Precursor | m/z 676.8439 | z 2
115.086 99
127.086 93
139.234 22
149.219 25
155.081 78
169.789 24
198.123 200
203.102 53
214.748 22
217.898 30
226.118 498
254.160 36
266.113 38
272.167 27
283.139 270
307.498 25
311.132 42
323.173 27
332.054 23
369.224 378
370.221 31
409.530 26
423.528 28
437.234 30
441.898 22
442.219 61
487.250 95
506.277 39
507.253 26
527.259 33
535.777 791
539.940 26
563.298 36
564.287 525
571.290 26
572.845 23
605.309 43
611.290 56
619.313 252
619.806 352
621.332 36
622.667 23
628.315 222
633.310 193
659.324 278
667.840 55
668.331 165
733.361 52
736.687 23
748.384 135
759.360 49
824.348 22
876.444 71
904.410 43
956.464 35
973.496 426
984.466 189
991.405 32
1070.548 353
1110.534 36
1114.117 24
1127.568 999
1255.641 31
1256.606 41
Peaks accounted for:
  127.086 internal-GP-CO
  155.081 internal-GP
  198.123 a2
  226.118 b2
  254.160 y2-H2O
  266.113 b3-NH3
  283.139 b3
  323.173 internal-PPQ
  369.224 y3
  487.250 y9^2+
  506.277 y4
  527.259 y10-NH3^2+
  535.777 y10^2+
  563.298 y5
  564.287 y11^2+
  605.309 b6
  619.313 b12^2+
  619.806 y12-NH3^2+
  628.315 y12^2+
  667.840 precursor-H2O^2+
  668.331 precursor-NH3^2+
  733.361 b7
  748.384 y7
  876.444 y8
  956.464 y9-NH3
  973.496 y9
  984.466 b10
  1070.548 y10
  1110.534 y11-NH3
  1127.568 y11
Best candidate: PQGPPQQGGHPRP
P(correct): 99%
Could also be: none
Mass error: -0.9 ppm | Intensity explained: 81% | Bond coverage: 11 of 12 | Protein: Salivary acidic proline-rich phosphoprotein 1/2 (PRH1, P02810) | Position in protein: 108-120 | Organism: Homo sapiens | Observed mass: 1351.673 Da | Stretches of unproven order: P11-R12

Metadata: The sample derives from Homo sapiens. Spectra were acquired by HCD fragmentation.